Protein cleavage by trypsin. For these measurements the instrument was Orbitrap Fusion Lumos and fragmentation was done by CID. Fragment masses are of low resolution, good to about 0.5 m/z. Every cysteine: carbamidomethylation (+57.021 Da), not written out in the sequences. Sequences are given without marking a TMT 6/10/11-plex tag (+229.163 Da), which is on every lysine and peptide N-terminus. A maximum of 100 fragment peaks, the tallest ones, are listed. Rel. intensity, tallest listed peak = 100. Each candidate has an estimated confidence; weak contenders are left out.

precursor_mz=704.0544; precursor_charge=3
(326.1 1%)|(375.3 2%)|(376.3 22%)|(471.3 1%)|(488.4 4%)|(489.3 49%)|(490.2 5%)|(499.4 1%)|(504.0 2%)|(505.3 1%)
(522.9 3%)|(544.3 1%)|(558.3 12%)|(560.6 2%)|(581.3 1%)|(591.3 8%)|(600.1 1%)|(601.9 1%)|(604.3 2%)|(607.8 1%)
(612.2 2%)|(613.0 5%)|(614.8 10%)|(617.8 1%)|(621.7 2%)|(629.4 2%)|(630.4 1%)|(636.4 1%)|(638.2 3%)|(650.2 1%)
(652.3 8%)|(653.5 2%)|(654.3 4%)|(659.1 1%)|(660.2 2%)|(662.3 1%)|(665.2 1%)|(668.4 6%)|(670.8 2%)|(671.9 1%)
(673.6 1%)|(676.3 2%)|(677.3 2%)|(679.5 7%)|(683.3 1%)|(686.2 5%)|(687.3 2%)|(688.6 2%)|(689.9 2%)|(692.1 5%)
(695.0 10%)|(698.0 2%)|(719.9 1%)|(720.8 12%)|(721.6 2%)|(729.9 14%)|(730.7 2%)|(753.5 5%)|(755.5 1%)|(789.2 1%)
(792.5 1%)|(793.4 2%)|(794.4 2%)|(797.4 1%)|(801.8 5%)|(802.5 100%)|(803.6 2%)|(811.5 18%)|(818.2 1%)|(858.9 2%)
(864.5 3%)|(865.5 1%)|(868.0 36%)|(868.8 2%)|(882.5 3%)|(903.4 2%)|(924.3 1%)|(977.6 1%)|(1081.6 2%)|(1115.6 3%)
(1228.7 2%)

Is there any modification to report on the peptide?
No, none to report.

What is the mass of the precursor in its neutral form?
2109.141 Da, the result of (m/z minus 1.00728) times 3.

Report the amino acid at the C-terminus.
Lysine [K].

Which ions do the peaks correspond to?
y1+: 376.3
y2+: 489.3
y3+: 652.3
y4+: 753.5
y5+: 882.5
b7++: 522.9
b8+: 1115.6
b8++: 558.3
b9++: 614.8
b10++: 679.5
b11++: 729.9
b12++: 811.5
b13++: 868.0
y5-H2O+: 864.5
y10-H2O++: 695.0
b11-H2O++: 720.8
b12-H2O++: 802.5
a4+: 676.3
y2+ isotope: 490.2
y3+ isotope: 653.5
y5-H2O+ isotope: 865.5

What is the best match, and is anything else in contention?
TMEIPQDALETYLK (99%)

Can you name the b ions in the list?
b7, b8, b9, b10, b11, b12 and b13.

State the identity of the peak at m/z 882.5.
m/z 882.5 is identified as y5+, representing the last 5 residues (ETYLK), charge 1+.